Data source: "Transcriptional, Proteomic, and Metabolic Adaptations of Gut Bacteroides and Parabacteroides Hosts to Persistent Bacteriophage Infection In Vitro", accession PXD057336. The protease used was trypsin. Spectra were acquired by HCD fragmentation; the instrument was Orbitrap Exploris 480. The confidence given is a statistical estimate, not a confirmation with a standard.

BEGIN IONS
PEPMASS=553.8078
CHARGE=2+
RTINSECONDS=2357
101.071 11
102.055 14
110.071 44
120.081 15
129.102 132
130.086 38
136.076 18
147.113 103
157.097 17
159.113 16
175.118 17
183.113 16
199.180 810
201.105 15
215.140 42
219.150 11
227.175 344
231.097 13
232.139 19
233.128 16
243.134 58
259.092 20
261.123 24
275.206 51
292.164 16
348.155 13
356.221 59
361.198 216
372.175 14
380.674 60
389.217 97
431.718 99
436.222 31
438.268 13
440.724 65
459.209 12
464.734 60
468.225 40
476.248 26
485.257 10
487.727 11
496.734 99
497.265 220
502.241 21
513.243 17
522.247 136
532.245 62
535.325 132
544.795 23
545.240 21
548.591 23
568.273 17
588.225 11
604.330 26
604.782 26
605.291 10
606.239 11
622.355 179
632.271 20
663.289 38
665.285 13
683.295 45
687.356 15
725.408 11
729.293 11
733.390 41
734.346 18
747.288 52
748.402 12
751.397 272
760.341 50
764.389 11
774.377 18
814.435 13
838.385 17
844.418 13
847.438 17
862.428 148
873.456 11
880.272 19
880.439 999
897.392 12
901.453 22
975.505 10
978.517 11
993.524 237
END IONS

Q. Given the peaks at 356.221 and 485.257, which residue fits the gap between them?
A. A difference of 129.036 is observed; it matches glutamate (E), residue mass 129.043.

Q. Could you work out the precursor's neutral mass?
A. A neutral mass of 1105.601 Da follows from (m/z − 1.00728) × 2.

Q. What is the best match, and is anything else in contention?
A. LLEESPYKK, probability 99%

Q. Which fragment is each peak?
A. 147.11: y_1, 275.21: y_2, 438.27: y_3, 535.33: y_4, 622.36: y_5, 751.40: y_6, 880.44: y_7, 440.72: y_7^2, 993.52: y_8, 497.27: y_8^2, 227.18: b_2, 356.22: b_3, 485.26: b_4, 129.10: y_1-H2O, 130.09: y_1-NH3, 733.39: y_6-H2O, 862.43: y_7-H2O, 431.72: y_7-H2O^2, 975.51: y_8-H2O, 199.18: a_2, 215.14: internal LE-CO, 231.10: internal EE-CO, 233.13: internal PY-CO, 243.13: internal LE, 259.09: internal EE, 261.12: internal PY, 292.16: internal YK, 348.16: internal SPY, 372.18: internal LEE, 389.22: internal PYK, 459.21: internal LEES, 476.25: internal SPYK, 102.06: imm(E), 136.08: imm(Y)

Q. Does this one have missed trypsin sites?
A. 1; cleavage was missed after K8.

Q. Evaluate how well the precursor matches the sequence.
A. Taking 553.8082 as the calculated m/z, the error equals -0.8 ppm.